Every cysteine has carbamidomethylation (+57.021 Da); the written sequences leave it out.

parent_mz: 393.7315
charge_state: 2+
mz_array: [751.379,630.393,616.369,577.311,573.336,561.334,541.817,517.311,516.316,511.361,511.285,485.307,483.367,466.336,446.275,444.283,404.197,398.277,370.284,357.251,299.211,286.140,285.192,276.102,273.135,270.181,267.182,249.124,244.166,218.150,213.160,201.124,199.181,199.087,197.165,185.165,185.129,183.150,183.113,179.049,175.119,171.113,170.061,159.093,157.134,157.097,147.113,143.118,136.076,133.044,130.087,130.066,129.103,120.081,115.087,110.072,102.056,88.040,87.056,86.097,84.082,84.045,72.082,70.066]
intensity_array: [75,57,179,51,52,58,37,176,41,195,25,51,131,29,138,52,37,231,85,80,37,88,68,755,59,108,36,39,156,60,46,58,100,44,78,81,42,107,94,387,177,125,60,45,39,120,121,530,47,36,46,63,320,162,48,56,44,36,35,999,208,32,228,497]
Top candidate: KGVIIPC [high]
Precursor mass error: +1.9 ppm | Bonds covered: 4 of 6 | Source protein: Biotin carboxylase (SMACR_09567, A0A8S8ZG96) | Organism: Sordaria macrospora | Measured neutral mass: 785.448 Da | Termini: one end was not made by the enzyme | Residues the ladder does not order: K1-V3
Fragment matches: {"86.097": "imm(L/I)", "276.102": "y2", "70.066": "imm(P)", "179.049": "y1", "129.103": "int(GV-CO)", "398.277": "b4", "72.082": "imm(V)", "84.082": "imm(K-NH3)", "511.361": "b5", "483.367": "a5", "157.097": "int(GV)", "270.181": "int(GVI)", "370.284": "a4", "185.165": "int(VI-CO)", "285.192": "b3", "213.160": "int(VI)", "133.044": "imm(C(cam))", "267.182": "b3-H2O"}

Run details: The sample derives from Sordaria macrospora. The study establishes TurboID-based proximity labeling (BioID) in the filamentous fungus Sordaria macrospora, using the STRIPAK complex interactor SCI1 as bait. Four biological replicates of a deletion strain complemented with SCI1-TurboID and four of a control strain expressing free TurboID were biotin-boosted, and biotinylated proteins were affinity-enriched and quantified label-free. Recorded for this sample: material: mycelium; medium: Sordaria Westergaard's medium with 50 nM biotin and 40 mg/L arginine; time: 4 days growth; treatment: biotin boost 10 µM, 30 min; extract: biotin affinity purification (Strep-Tactin). Enzymatic digestion was performed using trypsin. Instrument: Q Exactive HF. The software merged each recognised isotope cluster into one peak at charge 1.